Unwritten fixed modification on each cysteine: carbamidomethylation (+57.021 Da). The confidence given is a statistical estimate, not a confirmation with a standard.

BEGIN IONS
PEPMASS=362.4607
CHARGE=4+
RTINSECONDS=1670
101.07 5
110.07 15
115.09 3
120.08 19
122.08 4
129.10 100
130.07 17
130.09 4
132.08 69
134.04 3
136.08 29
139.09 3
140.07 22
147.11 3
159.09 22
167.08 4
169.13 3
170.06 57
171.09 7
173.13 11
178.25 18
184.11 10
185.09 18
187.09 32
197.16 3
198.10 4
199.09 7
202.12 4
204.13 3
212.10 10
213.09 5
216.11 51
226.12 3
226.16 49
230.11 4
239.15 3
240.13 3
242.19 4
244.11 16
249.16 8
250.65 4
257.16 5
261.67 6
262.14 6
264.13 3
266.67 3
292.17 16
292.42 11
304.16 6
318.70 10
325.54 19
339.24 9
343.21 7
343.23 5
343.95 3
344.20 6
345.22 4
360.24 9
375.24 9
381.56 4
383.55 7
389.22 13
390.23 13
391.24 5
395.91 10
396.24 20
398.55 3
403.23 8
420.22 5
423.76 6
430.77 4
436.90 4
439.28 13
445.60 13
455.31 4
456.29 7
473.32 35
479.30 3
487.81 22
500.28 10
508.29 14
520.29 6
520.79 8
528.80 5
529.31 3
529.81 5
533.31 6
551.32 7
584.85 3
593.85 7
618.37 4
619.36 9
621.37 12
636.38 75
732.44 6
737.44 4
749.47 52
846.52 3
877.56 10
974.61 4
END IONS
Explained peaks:
mz,ion
147.11,y1
204.13,y2
360.24,y3
473.32,y4
636.38,y5
318.70,y5++
749.47,y6
375.24,y6++
877.56,y7
439.28,y7++
974.61,y8
487.81,y8++
325.54,y8+++
244.11,b2
129.10,y1-H2O
130.09,y1-NH3
343.21,y3-NH3
455.31,y4-H2O
456.29,y4-NH3
619.36,y5-NH3
732.44,y6-NH3
430.77,y7-NH3++
479.30,y8-NH3++
593.85,y10-NH3++
216.11,a2
339.24,int PKI
101.07,imm. Q
136.08,imm. Y
159.09,imm. W
Peptide: GWQTPKIYLRGK (prob. 99%)
Theoretical neutral mass: 1445.8143 Da; Mass error: -0.4 ppm; Intensity explained: 44%; Backbone bonds with an ion: 9 of 11; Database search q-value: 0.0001; From protein: Small ribosomal subunit protein mS38 (AURKAIP1, Q9NWT8); Organism: Homo sapiens; Observed mass: 1445.814 Da; Residues the ladder does not order: G1-W2, Q3-T4

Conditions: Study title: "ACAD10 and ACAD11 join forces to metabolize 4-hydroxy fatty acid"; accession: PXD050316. Sample organism: Homo sapiens. Conditions of this sample: material: cell lysate affinity pull-down; extract: anti-HA pull-down. Proteins were cut into peptides with Glu-C. Acquisition: HCD on Orbitrap Fusion Lumos.